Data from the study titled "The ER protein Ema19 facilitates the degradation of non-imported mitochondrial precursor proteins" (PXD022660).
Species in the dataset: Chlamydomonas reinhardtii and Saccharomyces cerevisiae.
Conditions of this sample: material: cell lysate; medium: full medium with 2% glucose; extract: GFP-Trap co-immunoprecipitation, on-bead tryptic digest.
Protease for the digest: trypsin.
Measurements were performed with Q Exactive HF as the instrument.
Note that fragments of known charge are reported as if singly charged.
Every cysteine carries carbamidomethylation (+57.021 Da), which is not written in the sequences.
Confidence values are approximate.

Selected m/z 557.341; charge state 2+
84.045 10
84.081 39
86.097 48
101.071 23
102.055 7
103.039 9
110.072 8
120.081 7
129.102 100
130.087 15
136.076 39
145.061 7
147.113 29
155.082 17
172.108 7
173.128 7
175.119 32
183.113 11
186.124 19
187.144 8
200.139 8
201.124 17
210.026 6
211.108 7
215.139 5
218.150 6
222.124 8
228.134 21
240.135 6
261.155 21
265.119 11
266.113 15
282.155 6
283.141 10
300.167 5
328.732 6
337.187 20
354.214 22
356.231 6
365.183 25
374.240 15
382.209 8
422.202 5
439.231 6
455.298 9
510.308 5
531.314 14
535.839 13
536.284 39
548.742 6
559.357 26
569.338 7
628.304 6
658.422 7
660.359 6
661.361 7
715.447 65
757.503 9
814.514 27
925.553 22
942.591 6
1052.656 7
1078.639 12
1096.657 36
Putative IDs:
  [Carbamyl]-KQVGVGKLNK 90%
Calculated mass: 1112.6666 Da
Matched intensity: 48%
Bonds covered: 8 of 9
Annotation:
84.045 10 immonium Q-NH3
84.081 39 immonium K-NH3
86.097 48 immonium L/I
101.071 23 immonium Q
102.055 7 ?
103.039 9 ?
110.072 8 ?
120.081 7 ?
129.102 100 y1-H2O
130.087 15 y1-NH3
136.076 39 ?
145.061 7 ?
147.113 29 y1
155.082 17 ?
172.108 7 b1
173.128 7 ?
175.119 32 ?
183.113 11 ?
186.124 19 ?
187.144 8 ?
200.139 8 ?
201.124 17 ?
210.026 6 ?
211.108 7 ?
215.139 5 ?
218.150 6 ?
222.124 8 ?
228.134 21 ?
240.135 6 ?
261.155 21 y2
265.119 11 ?
266.113 15 ?
282.155 6 b2-H2O
283.141 10 b2-NH3
300.167 5 b2
328.732 6 ?
337.187 20 ?
354.214 22 ?
356.231 6 y3-H2O
365.183 25 ?
374.240 15 y3
382.209 8 b3-NH3
422.202 5 ?
439.231 6 b4-NH3
455.298 9 ?
510.308 5 ?
531.314 14 ?
535.839 13 ?
536.284 39 ?
548.742 6 ?
559.357 26 y5
569.338 7 ?
628.304 6 ?
658.422 7 y6
660.359 6 ?
661.361 7 ?
715.447 65 y7
757.503 9 ?
814.514 27 y8
925.553 22 y9-NH3
942.591 6 ?
1052.656 7 ?
1078.639 12 ?
1096.657 36 ?